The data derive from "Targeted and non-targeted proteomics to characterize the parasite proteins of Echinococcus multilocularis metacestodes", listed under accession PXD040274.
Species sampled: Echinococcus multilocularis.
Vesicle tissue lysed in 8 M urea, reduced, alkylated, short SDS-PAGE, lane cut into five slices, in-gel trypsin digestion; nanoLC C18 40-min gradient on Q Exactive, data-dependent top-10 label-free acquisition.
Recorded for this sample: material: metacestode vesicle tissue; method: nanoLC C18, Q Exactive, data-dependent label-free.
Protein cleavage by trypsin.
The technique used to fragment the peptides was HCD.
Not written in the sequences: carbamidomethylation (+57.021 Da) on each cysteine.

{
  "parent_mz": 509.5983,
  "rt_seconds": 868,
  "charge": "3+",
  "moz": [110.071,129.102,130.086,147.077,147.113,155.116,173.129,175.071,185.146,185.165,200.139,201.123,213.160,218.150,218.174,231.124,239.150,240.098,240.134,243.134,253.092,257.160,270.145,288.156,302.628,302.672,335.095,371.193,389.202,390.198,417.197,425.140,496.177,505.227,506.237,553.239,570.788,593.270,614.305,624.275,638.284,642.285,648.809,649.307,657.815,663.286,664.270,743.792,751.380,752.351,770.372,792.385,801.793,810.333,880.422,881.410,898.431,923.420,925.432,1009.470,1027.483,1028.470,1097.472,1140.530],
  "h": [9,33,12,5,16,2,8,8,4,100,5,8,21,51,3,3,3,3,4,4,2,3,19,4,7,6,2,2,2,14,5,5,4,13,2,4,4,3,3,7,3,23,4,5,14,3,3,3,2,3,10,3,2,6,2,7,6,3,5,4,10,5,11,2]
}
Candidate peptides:
- VISSIEQKHDGDAK, probability 0.99
Modifications: none; Elemental formula: C64H107N19O24; Theoretical neutral mass: 1525.7736 Da; Share of listed intensity explained: 79%; Bond coverage: 11 of 13; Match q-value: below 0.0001; Protein's organism: Echinococcus multilocularis
Fragment matches:
110.07  Imm-H
129.10  y1-H2O
130.09  y1-NH3
147.08  internal SS-CO
147.11  y1
175.07  internal SS
185.17  a2
200.14  y2-H2O
201.12  y2-NH3
213.16  b2
218.15  y2
243.13  internal IE
253.09  internal HD
257.16  internal QK
270.15  internal ISS-H2O
288.16  internal ISS
371.19  internal IEQ
390.20  y4
417.20  internal SSIE
425.14  internal HDGD
505.23  y5
570.79  y10++
614.31  y11++
624.28  y6-H2O
642.29  y6
648.81  y12-H2O++
649.31  y12-NH3++
657.82  y12++
770.37  y7
880.42  y8-H2O
881.41  y8-NH3
898.43  y8
1009.47  y9-H2O
1027.48  y9